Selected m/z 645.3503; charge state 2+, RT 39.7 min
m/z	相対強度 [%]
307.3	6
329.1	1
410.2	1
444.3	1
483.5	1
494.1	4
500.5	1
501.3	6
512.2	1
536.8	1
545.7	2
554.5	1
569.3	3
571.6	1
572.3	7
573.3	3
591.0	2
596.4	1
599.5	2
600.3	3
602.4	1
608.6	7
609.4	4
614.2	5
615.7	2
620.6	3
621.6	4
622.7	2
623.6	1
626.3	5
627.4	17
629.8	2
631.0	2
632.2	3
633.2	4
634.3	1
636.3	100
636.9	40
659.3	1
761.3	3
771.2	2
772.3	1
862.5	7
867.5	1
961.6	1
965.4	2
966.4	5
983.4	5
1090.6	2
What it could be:
1. QAEVTFLGHPGK[+6.0201], probability 99%
PTMs: a heavy SILAC label on K12
Elemental formula: C52[13C]6H90N16O17
Monoisotopic mass: 1288.6871 Da
Share of listed intensity explained: 46%
Order not shown by the fragments: Q1-V4, T5-F6, L7-H9, P10-K12
What each peak is: [(307.3, "y3"), (614.2, "y6"), (636.3, "parent-H2O^2+"), (862.5, "y8"), (965.4, "b9-H2O"), (966.4, "b9-NH3"), (983.4, "b9")]

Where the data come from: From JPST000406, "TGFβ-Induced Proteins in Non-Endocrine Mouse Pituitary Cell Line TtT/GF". The sample derives from Mus musculus. The study asks which proteins are induced by TGFβ in the mouse pituitary cell line TtT/GF, which has folliculostellate and pericyte-like properties. SILAC was used: vehicle-treated cells in light medium were mixed with heavy-labelled cells treated with TGFβ or with the TGFβ receptor I inhibitor SB431542, in three experiments, with fractionated samples measured twice. Conditions of this sample: strain: TtT/GF; material: cultured cells; silac mix: vehicle (light) and SB431542 TGFβ receptor I inhibitor (heavy); fraction: fraction 14. The enzyme used for digestion was trypsin. For these measurements the instrument was LTQ Orbitrap. Expect fragment mass errors of up to 0.5 m/z.